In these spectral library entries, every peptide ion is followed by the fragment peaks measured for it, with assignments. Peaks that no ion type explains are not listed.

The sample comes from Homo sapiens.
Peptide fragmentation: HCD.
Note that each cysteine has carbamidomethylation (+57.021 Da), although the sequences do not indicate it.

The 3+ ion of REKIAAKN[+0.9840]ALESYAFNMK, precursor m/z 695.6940
[
120.081 (I=17) imm(F)
129.103 (I=40) y1-H2O
136.076 (I=37) imm(Y)
147.113 (I=10) y1
244.128 (I=11) internal KN[+0.9840]
262.119 (I=12) internal FN
278.153 (I=18) y2
315.166 (I=9) internal AKN[+0.9840]
375.172 (I=10) y3-NH3
392.197 (I=45) y3
456.763 (I=12) b8 2+
492.280 (I=12) b9 2+
539.266 (I=66) y4
610.300 (I=84) y5
652.366 (I=14) b6-NH3
669.392 (I=14) b6
773.366 (I=51) y6
860.388 (I=77) y7
912.517 (I=16) b8
971.439 (I=17) y8-H2O
983.563 (I=68) b9
989.446 (I=100) y8
1096.627 (I=11) b10
1102.514 (I=16) y9
]
Reliability: probable

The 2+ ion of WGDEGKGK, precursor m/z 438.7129
[
129.103 (I=57) y1-H2O
130.086 (I=9) y1-NH3
147.113 (I=9) y1
159.092 (I=100) imm(W)
186.124 (I=30) y2-H2O
204.135 (I=21) y2
244.109 (I=4) b2
332.230 (I=4) y3
372.188 (I=5) internal EGKG
389.251 (I=18) y4
430.202 (I=20) precursor-NH3 2+
500.284 (I=16) y5-H2O
518.295 (I=27) y5
633.321 (I=17) y6
672.333 (I=7) y7-H2O
690.343 (I=55) y7
]
Reliability: confident